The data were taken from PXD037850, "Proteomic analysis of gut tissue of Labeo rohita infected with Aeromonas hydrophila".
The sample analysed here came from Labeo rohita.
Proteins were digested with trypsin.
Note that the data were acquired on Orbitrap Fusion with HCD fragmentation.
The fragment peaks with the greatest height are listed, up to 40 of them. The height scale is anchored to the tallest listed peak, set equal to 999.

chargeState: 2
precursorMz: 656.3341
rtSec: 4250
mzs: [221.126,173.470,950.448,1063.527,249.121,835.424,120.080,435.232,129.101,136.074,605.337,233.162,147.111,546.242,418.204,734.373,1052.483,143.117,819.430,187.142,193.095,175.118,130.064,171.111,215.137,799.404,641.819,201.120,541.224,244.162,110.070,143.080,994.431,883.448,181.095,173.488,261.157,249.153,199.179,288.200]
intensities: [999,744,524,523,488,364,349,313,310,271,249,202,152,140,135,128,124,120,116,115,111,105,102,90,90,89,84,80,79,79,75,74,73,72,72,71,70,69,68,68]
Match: TFLDTEGIPYR (prob. 99%)
Mods: none
Monoisotopic mass: 1310.6507 Da
Bond coverage: 7 of 10
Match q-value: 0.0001
Assignments: imm F at 120.080; imm Y at 136.074; internal GI-CO at 143.117; internal GI at 171.111; y1 at 175.118; a2 at 221.126; internal FL-CO at 233.162; b2 at 249.121; internal FL at 261.157; y3-NH3 at 418.204; y3 at 435.232; y5 at 605.337; y6 at 734.373; y7 at 835.424; y8 at 950.448; y9 at 1063.527